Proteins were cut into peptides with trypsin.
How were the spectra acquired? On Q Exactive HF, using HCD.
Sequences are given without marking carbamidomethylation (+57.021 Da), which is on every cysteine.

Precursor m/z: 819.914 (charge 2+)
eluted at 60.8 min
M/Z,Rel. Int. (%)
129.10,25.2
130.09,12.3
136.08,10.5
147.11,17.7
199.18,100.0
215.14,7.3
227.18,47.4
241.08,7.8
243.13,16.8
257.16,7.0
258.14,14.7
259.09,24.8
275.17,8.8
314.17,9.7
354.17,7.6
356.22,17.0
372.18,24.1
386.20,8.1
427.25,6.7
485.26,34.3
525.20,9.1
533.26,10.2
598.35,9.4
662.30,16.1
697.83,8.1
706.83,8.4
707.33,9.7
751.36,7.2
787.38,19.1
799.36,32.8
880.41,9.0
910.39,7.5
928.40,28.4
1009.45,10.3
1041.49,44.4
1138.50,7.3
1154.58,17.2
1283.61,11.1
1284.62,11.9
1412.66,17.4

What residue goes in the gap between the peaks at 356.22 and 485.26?
Delta = 129.04; match: glutamate (E) (residue mass 129.04).

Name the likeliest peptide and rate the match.
LIEEILEHEEEQK
Assignment confidence: confident, 99%

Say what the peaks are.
[(147.11, "y(1)"), (275.17, "y(2)"), (533.26, "y(4)"), (662.30, "y(5)"), (799.36, "y(6)"), (928.40, "y(7)"), (1041.49, "y(8)"), (1154.58, "y(9)"), (1283.61, "y(10)"), (1412.66, "y(11)"), (706.83, "y(11)++"), (227.18, "b(2)"), (356.22, "b(3)"), (485.26, "b(4)"), (598.35, "b(5)"), (129.10, "y(1)-H2O"), (130.09, "y(1)-NH3"), (257.16, "y(2)-H2O"), (258.14, "y(2)-NH3"), (386.20, "y(3)-H2O"), (910.39, "y(7)-H2O"), (697.83, "y(11)-H2O++"), (199.18, "a(2)"), (215.14, "int IE-CO"), (241.08, "int EE-H2O"), (243.13, "int IE"), (259.09, "int EE"), (354.17, "int IEE-H2O"), (372.18, "int IEE"), (525.20, "int EHEE"), (707.33, "y(11)++ isotope"), (1284.62, "y(10) isotope")]

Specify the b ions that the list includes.
b2, b3, b4 and b5.

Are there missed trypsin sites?
Missed sites: 0.